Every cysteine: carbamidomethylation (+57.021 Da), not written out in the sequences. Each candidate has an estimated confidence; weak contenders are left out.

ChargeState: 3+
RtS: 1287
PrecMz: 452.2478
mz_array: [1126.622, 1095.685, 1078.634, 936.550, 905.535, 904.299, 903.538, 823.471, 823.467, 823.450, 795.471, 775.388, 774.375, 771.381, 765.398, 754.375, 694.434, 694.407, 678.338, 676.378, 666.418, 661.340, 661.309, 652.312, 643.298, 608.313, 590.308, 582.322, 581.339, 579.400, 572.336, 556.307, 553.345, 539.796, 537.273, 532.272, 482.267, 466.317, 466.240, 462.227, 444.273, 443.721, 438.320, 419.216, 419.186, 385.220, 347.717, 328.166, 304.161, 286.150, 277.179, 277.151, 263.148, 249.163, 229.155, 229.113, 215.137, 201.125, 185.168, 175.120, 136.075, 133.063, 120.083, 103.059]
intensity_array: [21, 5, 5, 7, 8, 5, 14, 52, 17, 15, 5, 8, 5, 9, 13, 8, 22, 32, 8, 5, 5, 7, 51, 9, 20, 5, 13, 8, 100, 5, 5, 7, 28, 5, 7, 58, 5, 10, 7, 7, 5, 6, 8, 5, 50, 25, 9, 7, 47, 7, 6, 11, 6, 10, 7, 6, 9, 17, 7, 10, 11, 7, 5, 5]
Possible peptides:
  DIRPVLELDER, firm
Precursor mass error: -2.7 ppm; Share of listed intensity explained: 55%; Backbone bonds with an ion: 9 of 10; Measured neutral mass: 1353.722 Da
Fragment ions: 175.120 is y1; 201.125 is a2; 286.150 is y2-H2O; 304.161 is y2; 347.717 is b6++; 385.220 is b3; 419.186 is y3; 482.267 is b4; 532.272 is y4; 553.345 is a5; 581.339 is b5; 643.298 is y5-H2O; 661.309 is y5; 694.434 is b6; 795.471 is a7; 823.467 is b7; 936.550 is b8; 1126.622 is y9

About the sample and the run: The specimen is from Taenia hydatigena. Enzyme: trypsin. The mass spectrometer used for acquisition was TripleTOF 5600.